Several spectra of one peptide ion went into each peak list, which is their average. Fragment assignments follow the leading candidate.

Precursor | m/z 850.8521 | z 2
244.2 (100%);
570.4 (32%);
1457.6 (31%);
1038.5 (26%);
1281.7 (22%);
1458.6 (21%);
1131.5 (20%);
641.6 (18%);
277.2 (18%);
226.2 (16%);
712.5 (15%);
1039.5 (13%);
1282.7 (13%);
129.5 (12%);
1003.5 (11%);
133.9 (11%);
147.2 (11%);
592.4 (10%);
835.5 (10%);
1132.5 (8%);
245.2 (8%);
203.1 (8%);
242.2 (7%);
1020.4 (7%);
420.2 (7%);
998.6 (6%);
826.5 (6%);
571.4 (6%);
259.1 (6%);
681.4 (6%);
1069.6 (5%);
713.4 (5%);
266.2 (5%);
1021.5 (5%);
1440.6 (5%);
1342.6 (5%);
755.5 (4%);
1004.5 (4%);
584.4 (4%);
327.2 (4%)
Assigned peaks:
m/z 147.2: y1 +K
m/z 244.2: y2 +P
m/z 570.4: y5 +PND
m/z 835.5: y7 +HQ
m/z 998.6: y8 +Y
m/z 1069.6: y9 +A
m/z 1281.7: y11 +PD
m/z 641.6: y11 2+
m/z 203.1: b2 +DS
m/z 420.2: b4 +GC[Carbamidomethyl]
m/z 1003.5: b9
m/z 1131.5: b10 +Q
m/z 1342.6: b12 +PN
m/z 1457.6: b13 +D
m/z 226.2: y2-H2O
m/z 681.4: y6-NH3
m/z 712.5: y12-H2O 2+
m/z 242.2: b3-H2O
m/z 1440.6: b13-NH3
m/z 571.4: y5 M+1
m/z 1004.5: b9 M+1
m/z 1132.5: b10 M+1
m/z 1282.7: y11 M+1
m/z 1458.6: b13 M+1
Sequences that fit:
1. DSGC[Carbamidomethyl]PDAYHQPNDPK (prob. 0.99)
Chemical formula: C70H101N21O27S; Backbone bonds with an ion: 10 of 14; Order taken from the database: D1-S2, G3-C4, P5-D6, P11-N12

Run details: The sample is from Zea mays. The data were collected using HCD fragmentation. Fragment tolerance: 0.5 m/z.